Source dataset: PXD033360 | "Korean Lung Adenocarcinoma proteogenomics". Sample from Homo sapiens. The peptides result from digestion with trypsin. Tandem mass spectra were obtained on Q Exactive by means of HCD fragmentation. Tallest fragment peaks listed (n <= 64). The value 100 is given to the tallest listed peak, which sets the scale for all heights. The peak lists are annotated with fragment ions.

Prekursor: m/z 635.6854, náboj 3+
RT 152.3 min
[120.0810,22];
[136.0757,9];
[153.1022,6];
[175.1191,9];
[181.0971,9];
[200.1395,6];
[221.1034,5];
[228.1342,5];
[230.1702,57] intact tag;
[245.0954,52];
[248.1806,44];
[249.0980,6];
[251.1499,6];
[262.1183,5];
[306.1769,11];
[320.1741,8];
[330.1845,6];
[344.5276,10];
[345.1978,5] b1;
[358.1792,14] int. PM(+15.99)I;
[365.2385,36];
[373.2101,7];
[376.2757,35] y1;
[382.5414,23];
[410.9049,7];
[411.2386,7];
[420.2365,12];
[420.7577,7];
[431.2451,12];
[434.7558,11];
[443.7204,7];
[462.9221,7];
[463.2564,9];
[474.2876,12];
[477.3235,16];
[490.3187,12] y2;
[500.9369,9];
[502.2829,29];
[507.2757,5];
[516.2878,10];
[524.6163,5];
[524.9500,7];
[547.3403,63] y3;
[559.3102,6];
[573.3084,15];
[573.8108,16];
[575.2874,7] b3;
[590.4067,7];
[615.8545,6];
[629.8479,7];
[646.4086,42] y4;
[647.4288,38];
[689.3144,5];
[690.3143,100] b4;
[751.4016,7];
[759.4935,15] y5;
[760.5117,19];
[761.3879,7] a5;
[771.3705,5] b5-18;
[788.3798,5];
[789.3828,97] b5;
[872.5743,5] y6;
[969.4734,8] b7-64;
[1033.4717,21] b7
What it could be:
#1 (+229.16)-DTEDVPM(+15.99)ILVGNK(+229.16) - secure
Modifications: a TMT 6/10/11-plex tag on the N-terminus, oxidation on M7 and a TMT 6/10/11-plex tag on K13
Molecular formula: C77[13C]8H143N17[15N]2O27S
Precursor error: +0.7 ppm
Bond coverage: 10 of 12
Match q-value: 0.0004
Source protein: Ras-related protein Rap-1A (RAP1A, P62834)
Residues: 105-117
Taxon: Homo sapiens
Measured neutral mass: 1904.034 Da